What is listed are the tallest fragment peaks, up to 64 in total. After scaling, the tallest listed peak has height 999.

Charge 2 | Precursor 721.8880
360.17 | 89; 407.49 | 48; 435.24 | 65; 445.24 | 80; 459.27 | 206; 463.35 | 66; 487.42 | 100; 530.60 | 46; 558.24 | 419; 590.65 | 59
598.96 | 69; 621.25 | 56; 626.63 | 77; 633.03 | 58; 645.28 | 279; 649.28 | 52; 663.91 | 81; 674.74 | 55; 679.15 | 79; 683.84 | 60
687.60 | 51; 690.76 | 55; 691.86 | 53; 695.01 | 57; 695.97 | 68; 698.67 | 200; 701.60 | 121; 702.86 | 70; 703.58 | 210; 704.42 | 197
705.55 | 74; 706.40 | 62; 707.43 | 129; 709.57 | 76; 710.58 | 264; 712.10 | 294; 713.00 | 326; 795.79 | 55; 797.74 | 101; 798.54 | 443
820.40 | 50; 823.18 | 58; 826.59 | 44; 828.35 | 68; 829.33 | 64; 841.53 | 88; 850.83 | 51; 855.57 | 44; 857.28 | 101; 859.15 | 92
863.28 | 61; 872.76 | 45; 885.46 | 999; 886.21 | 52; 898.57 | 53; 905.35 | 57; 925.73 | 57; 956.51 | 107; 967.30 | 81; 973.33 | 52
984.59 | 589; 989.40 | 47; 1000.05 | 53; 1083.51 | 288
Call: DMIVVSPDVGGVVR, confident, 99%
PTMs: none | Theoretical neutral mass: 1441.7599 Da | Mass error: +1.1 ppm | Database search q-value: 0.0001 | Neutral mass: 1441.761 Da | Residues the ladder does not order: D1-I3, G10-R14
Fragment assignments: 487.42 -> y5+, 701.60 -> y7+, 798.54 -> y8+, 885.46 -> y9+, 984.59 -> y10+, 1083.51 -> y11+, 360.17 -> b3+, 459.27 -> b4+, 558.24 -> b5+, 645.28 -> b6+, 857.28 -> b8+, 956.51 -> b9+, 713.00 -> prec-H2O++

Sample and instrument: The study's record names Bathymodiolus thermophilus and Bathymodiolus azoricus. Sample conditions: material: gill tissue. Digested with trypsin. Fragments were measured at unit resolution, so match them within 0.5 m/z.